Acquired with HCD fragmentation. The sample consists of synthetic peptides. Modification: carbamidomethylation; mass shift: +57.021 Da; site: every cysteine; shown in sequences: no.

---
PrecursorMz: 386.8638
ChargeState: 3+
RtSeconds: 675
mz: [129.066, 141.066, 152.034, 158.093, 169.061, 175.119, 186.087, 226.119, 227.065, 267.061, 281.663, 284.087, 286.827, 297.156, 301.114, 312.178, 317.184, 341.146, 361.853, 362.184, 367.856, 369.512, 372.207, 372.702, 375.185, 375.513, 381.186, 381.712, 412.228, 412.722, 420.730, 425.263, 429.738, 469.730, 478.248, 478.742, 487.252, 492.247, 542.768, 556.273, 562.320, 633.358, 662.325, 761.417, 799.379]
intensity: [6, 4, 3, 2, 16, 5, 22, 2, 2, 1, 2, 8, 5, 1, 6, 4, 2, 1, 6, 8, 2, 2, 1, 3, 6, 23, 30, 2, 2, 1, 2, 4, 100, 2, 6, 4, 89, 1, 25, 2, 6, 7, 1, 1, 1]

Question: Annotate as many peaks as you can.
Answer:
  175.12 y1
  312.18 y2
  425.26 y3
  562.32 y4
  281.66 y4++
  633.36 y5
  317.18 y5++
  761.42 y6
  429.74 y7++
  286.83 y7+++
  487.25 y8++
  367.86 y9+++
  186.09 b2
  301.11 b3
  372.70 y6-NH3++
  478.25 y8-H2O++
  478.74 y8-NH3++
  542.77 y9-NH3++
  169.06 b2-NH3
  284.09 b3-NH3
  158.09 a2
  381.19 parent-NH3+++
  226.12 internal-PQ
  297.16 internal-PQA
  341.15 internal-QDP

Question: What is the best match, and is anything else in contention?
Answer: GQDPQAHIHR
Estimated probability: 99%
Other possibilities: none found